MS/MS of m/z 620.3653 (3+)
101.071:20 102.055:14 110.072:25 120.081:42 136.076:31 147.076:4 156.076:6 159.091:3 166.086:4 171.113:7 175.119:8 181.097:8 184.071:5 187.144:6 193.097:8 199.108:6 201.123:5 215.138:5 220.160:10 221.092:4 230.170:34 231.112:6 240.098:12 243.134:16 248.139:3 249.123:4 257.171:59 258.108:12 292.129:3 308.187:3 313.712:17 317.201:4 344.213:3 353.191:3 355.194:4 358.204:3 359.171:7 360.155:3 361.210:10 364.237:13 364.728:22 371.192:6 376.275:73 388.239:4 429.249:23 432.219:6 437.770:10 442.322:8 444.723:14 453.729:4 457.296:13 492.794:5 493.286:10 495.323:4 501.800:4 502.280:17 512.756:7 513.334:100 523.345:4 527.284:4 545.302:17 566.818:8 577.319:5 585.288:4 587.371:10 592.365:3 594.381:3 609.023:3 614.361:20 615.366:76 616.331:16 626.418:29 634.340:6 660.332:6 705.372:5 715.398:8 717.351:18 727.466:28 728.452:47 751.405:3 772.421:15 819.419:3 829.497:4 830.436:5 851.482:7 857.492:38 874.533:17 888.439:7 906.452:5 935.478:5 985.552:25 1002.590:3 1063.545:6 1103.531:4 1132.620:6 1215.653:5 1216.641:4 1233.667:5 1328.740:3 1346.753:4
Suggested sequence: [TMT6plex]-SAGGILEQFTLHK[TMT6plex] (confident, 99%)
PTMs: a TMT 6/10/11-plex tag on the N-terminus and a TMT 6/10/11-plex tag on K13
Error: +1.2 ppm
Share of listed intensity explained: 67%
From protein: Membrane protein insertase YidC (yidC, A0A6P1ZLU5)
Observed mass: 1858.074 Da
Peptide ends: one end was not made by the enzyme
Order taken from the database: none
Explained peaks: 376.275 [y_1], 513.334 [y_2], 257.171 [y_2++], 626.418 [y_3], 313.712 [y_3++], 727.466 [y_4], 364.237 [y_4++], 874.533 [y_5], 437.770 [y_5++], 1002.590 [y_6], 501.800 [y_6++], 317.201 [b_1], 388.239 [b_2], 502.280 [b_4], 615.366 [b_5], 728.452 [b_6], 857.492 [b_7], 985.552 [b_8], 1132.620 [b_9], 1233.667 [b_10], 1346.753 [b_11], 495.323 [y_2-H2O], 492.794 [y_6-H2O++], 493.286 [y_6-NH3++], 1215.653 [b_10-H2O], 1216.641 [b_10-NH3], 1328.740 [b_11-H2O], 587.371 [a_5], 829.497 [a_7], 614.361 [precursor-H2O+++], 171.113 [GI internal], 187.144 [TL-CO internal], 215.138 [TL internal], 231.112 [FT-H2O internal], 240.098 [EQ-H2O internal], 243.134 [LE internal], 249.123 [FT internal], 258.108 [EQ internal], 371.192 [LEQ internal], 101.071 [immonium Q], 102.055 [immonium E], 110.072 [immonium H], 120.081 [immonium F], 230.170 [intact tag]

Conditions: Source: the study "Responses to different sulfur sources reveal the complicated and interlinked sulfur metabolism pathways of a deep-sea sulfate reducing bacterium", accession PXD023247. Taxonomy: Oceanidesulfovibrio marinus. Peptides were produced with trypsin as the protease. Data were collected with HCD fragmentation on Q Exactive Plus.